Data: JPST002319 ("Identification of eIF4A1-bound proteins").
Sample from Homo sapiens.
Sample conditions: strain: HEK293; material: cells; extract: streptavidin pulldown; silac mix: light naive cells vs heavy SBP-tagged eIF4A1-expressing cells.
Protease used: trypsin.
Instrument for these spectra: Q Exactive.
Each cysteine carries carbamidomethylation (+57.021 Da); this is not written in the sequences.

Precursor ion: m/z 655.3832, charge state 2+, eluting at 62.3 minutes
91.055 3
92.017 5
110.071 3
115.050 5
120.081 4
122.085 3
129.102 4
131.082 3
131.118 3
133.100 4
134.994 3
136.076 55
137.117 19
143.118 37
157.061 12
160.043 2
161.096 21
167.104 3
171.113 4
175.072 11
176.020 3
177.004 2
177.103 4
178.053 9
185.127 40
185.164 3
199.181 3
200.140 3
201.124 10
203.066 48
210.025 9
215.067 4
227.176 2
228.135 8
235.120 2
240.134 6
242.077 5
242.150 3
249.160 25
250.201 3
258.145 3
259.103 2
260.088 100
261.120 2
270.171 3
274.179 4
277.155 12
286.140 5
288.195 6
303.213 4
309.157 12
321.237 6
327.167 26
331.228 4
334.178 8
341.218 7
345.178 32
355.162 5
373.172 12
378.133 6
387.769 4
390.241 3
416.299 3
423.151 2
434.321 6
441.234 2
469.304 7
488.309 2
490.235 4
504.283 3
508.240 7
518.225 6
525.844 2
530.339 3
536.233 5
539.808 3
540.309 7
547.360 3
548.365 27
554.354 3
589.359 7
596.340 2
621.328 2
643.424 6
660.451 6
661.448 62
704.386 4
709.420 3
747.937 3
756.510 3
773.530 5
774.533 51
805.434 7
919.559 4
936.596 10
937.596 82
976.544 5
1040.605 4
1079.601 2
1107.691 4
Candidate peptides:
  SDGIYIINLK[Label:13C(6)15N(2)]R[Label:13C(6)15N(4)] (confidence 99%)
Modifications: a heavy SILAC label on K10 and a heavy SILAC label on R11
Chemical formula: C46[13C]12H98N10[15N]6O17
Precursor error: -0.2 ppm
Share of listed intensity explained: 68%
Backbone bonds with an ion: 9 of 10
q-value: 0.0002
Neutral mass: 1308.752 Da
Matched peaks: [(136.08, "imm. Y"), (143.12, "internal-GI-CO"), (171.11, "internal-GI"), (175.07, "a(2)"), (185.13, "y(1)"), (199.18, "internal-II-CO"), (200.14, "internal-IN-CO"), (203.07, "b(2)"), (227.18, "internal-II"), (228.14, "internal-IN"), (242.08, "b(3)-H2O"), (249.16, "internal-IY-CO"), (250.20, "internal-LK[Label:13C(6)15N(2)]"), (260.09, "b(3)"), (277.16, "internal-IY"), (286.14, "internal-DGI"), (321.24, "y(2)"), (331.23, "y(5)++"), (334.18, "internal-GIY"), (341.22, "internal-IIN"), (345.18, "a(4)"), (355.16, "b(4)-H2O"), (373.17, "b(4)"), (387.77, "y(6)++"), (390.24, "internal-IYI"), (434.32, "y(3)"), (469.30, "y(7)++"), (504.28, "internal-YIIN"), (508.24, "a(5)"), (518.23, "b(5)-H2O"), (525.84, "y(8)++"), (536.23, "b(5)"), (548.37, "y(4)"), (554.35, "y(9)++"), (661.45, "y(5)"), (774.53, "y(6)"), (937.60, "y(7)")]